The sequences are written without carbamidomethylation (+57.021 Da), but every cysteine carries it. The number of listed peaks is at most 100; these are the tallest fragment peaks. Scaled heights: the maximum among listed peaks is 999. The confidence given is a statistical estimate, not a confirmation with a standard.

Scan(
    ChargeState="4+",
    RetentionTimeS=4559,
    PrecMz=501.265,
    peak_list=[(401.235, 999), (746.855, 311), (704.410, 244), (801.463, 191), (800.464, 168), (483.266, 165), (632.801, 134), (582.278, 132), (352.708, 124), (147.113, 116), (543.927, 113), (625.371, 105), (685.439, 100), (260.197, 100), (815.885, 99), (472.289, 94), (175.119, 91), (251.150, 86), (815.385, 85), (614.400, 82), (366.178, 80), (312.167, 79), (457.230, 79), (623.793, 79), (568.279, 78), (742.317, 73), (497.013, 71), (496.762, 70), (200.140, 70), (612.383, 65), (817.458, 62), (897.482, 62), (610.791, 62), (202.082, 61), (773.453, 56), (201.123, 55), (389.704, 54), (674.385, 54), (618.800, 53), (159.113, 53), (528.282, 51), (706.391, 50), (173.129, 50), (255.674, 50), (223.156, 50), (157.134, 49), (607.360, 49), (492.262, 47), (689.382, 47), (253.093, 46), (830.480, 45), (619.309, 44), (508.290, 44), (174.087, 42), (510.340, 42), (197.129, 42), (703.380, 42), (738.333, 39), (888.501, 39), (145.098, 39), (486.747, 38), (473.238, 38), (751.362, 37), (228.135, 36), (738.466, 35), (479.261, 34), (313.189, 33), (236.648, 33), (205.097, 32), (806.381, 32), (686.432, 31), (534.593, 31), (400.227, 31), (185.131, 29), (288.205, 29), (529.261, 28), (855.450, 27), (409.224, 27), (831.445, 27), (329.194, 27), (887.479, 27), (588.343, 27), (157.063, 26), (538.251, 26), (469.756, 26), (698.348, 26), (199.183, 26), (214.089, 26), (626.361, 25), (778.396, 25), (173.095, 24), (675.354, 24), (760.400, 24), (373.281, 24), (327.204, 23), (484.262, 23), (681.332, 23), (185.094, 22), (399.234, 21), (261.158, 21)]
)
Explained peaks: 147.11 y1 +K; 260.20 y2 +I; 373.28 y3 +I; 510.34 y4 +H; 255.67 y4^2; 625.37 y5 +D; 313.19 y5^2; 492.26 y12^3; 399.23 b3 +RLE; 528.28 b4 +E; 457.23 b7^2 +NRD; 582.28 b9^2 +SY; 632.80 b10^2 +T; 746.86 b12^2 +LD; 815.39 b13^2 +H; 543.93 b13^3; 619.31 b15^3 +II; 607.36 y5-18; 623.79 b10-18^2; 806.38 b13-18^2; 496.76 parent-18^4; 497.01 parent-17^4; 366.18 int(LDH); 479.26 int(LDHI); 815.89 b13^2 M+1
Proposed peptide: RLEENRDSYTLDHIIK 99%
Calculated monoisotopic mass: 2001.0280 Da; Intensity explained: 29%; Protein match: Pescadillo homolog (NOP7, P53261); Protein's organism: Saccharomyces cerevisiae

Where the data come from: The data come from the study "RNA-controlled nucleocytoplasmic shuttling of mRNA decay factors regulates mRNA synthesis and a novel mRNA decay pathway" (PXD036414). Taxon: Saccharomyces cerevisiae. Conditions of this sample: treatment: anti-FLAG pull-down (bait Xrn1-FLAG); extract: SDS-PAGE in-gel tryptic digest. The peptides result from digestion with trypsin. Instrument used: Q Exactive. Fragmentation used: HCD.